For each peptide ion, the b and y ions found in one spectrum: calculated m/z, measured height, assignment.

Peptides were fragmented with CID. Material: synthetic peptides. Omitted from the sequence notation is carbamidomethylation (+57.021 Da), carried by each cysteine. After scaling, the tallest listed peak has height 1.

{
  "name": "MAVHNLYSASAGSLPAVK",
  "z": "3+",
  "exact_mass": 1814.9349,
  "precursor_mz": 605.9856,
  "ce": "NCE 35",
  "mz": [246.181,277.131,317.218,333.673,371.727,414.271,415.243,439.212,450.761,458.721,494.277,527.355,537.755,553.255,573.274,575.809,614.387,632.351,645.301,666.339,671.409,689.372,701.843,742.446,750.369,785.888,807.436,829.403,835.422,842.954,900.515,916.435,987.472],
  "intensity": [0.02,0.01,0.01,0.01,0.03,0.26,0.13,0.02,0.03,0.08,0.12,0.13,0.24,0.06,0.39,0.06,0.14,0.02,0.10,0.04,1.00,0.02,0.20,0.16,0.03,0.06,0.04,0.15,0.20,0.02,0.02,0.04,0.05],
  "assignment": ["y_2","b_5^2","y_3","b_6^2","y_8^2","y_4","y_9^2","b_4","y_10^2","b_8^2","y_11^2","y_5","b_10^2","b_5","b_11^2","y_12^2","y_6","y_13^2","b_13^2","b_6","y_7","y_14^2","b_14^2","y_8","b_15^2","b_16^2","y_16^2","b_7","b_17^2","y_17^2","y_10","b_8","b_9"]
}

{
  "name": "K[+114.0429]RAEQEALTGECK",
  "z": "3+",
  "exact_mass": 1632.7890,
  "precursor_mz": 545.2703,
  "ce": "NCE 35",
  "mz": [297.631,300.167,307.143,354.173,364.196,389.692,399.246,428.717,436.186,464.236,470.283,493.208,518.242,520.778,571.302,594.255,599.326,664.334,707.339,727.385,744.349,778.376,856.427,907.419,927.464,1040.548],
  "intensity": [0.02,0.01,0.08,0.05,0.13,0.01,0.02,0.33,0.07,0.90,0.01,0.49,0.02,1.00,0.85,0.58,0.08,0.09,0.32,0.04,0.08,0.11,0.05,0.03,0.06,0.01],
  "assignment": ["y_5^2","b_4^2","y_2","y_6^2","b_5^2","y_7^2","b_2","b_6^2","y_3","b_7^2","b_3","y_4","y_9^2","b_8^2","b_9^2","y_5","b_4","b_11^2","y_6","b_5","b_12^2","y_7","b_6","y_8","b_7","b_8"]
}

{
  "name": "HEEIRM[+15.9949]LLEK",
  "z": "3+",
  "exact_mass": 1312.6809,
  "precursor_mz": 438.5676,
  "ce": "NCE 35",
  "mz": [147.113,267.109,389.239,396.151,406.690,459.776,463.232,519.774,524.297,584.295,588.818],
  "intensity": [0.10,0.13,0.10,0.33,0.07,0.93,0.17,0.27,0.17,1.00,0.43],
  "assignment": ["y_1","b_2","y_3","b_3","b_6^2","y_7^2","b_7^2","b_8^2","y_8^2","b_9^2","y_9^2"]
}

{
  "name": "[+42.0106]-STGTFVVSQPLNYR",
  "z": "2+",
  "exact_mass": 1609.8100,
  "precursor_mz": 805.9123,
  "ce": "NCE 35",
  "mz": [338.182,389.167,452.225,536.235,635.304,662.362,734.372,741.391,790.421,821.404,877.453,949.463,976.521,1075.589,1159.599,1222.658,1273.642,1436.706],
  "intensity": [0.08,0.02,0.05,0.08,0.32,1.00,0.52,0.06,0.25,0.16,0.34,0.12,0.21,0.08,0.01,0.02,0.05,0.03],
  "assignment": ["y_2","b_4","y_3","b_5","b_6","y_5","b_7","y_13^2","y_6","b_8","y_7","b_9","y_8","y_9","b_11","y_10","b_12","b_13"]
}

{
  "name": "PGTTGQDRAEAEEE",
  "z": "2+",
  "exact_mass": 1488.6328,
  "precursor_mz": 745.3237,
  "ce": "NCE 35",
  "mz": [256.129,277.103,406.146,407.196,477.183,507.236,542.755,567.239,606.225,607.276,617.763,657.284,671.797,677.262,696.797,813.385,833.364,884.422,948.391,1013.465,1084.502,1213.544,1342.587],
  "intensity": [0.01,0.10,0.04,0.01,0.19,0.03,0.05,0.02,0.05,0.27,0.01,0.18,1.00,0.06,0.05,0.04,0.10,0.11,0.05,0.47,0.28,0.50,0.02],
  "assignment": ["b_3","y_2","y_3","b_8^2","y_4","b_10^2","b_11^2","y_10^2","y_5","b_12^2","y_11^2","b_7","b_13^2","y_6","y_13^2","b_8","y_7","b_9","y_8","b_10","b_11","b_12","b_13"]
}

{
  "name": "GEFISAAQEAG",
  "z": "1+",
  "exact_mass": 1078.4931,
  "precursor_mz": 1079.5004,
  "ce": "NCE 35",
  "mz": [404.178,475.215,534.256,546.252,605.293,633.284,676.330,746.368,804.389,893.436,933.431,1004.468],
  "intensity": [0.01,0.01,0.01,0.02,0.07,0.06,0.11,0.03,0.18,0.07,0.60,1.00],
  "assignment": ["y_4","y_5","b_5","y_6","b_6","y_7","b_7","y_8","b_8","y_9","b_9","b_10"]
}

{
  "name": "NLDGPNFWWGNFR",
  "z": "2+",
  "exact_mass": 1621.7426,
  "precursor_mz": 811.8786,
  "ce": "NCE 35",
  "mz": [228.134,322.187,343.161,400.183,433.209,436.230,493.252,497.235,506.743,611.278,612.291,640.802,679.331,698.315,754.857,758.347,865.410,944.426,1012.479,1126.522,1130.505,1187.527,1223.574,1280.596,1301.570,1395.623,1448.638],
  "intensity": [0.01,0.12,0.09,0.07,0.01,0.09,0.91,0.04,0.01,0.08,0.18,0.16,1.00,0.41,0.17,0.24,0.91,0.24,0.27,0.04,0.26,0.03,0.31,0.46,0.03,0.35,0.04],
  "assignment": ["b_2","y_2","b_3","b_4","y_6^2","y_3","y_4","b_5","y_7^2","b_6","y_9^2","y_10^2","y_5","y_11^2","y_12^2","b_7","y_6","b_8","y_7","y_8","b_9","b_10","y_9","y_10","b_11","y_11","b_12"]
}

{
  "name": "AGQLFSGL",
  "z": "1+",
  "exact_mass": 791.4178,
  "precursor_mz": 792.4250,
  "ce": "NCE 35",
  "mz": [257.124,276.155,370.208,423.224,517.277,536.308,604.309,661.330,664.366,721.388],
  "intensity": [0.11,0.04,0.22,0.18,1.00,0.22,0.75,0.47,0.11,0.02],
  "assignment": ["b_3","y_3","b_4","y_4","b_5","y_5","b_6","b_7","y_6","y_7"]
}